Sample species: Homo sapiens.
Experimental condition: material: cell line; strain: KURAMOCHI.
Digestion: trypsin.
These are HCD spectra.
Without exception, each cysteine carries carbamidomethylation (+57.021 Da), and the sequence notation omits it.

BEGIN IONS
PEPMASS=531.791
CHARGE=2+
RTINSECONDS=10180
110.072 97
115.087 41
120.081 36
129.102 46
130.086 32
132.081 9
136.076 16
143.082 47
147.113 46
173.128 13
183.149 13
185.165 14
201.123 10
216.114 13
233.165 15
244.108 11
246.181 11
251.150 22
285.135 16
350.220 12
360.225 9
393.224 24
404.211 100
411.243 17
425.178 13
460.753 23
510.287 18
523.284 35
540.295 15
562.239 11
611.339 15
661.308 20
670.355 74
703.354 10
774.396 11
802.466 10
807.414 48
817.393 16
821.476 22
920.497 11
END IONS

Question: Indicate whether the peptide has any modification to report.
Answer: Yes, report carbamylation on the N-terminus.

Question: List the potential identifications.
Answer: [+43.0058]-VLHFYNVK
Match probability: 0.99
Also possible: n/a

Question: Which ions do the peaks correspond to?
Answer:
147.113  y1
246.181  y2
360.225  y3
523.284  y4
670.355  y5
807.414  y6
404.211  y6^2
920.497  y7
460.753  y7^2
143.082  b1
393.224  b3
540.295  b4
703.354  b5
817.393  b6
129.102  y1-H2O
130.086  y1-NH3
115.087  a1
251.150  int LH
285.135  int HF
425.178  int FYN
562.239  int HFYN
110.072  imm(H)
120.081  imm(F)
136.076  imm(Y)

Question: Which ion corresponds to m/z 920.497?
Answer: m/z 920.497 is labelled y7, which refers to the last 7 residues (LHFYNVK), charge 1+.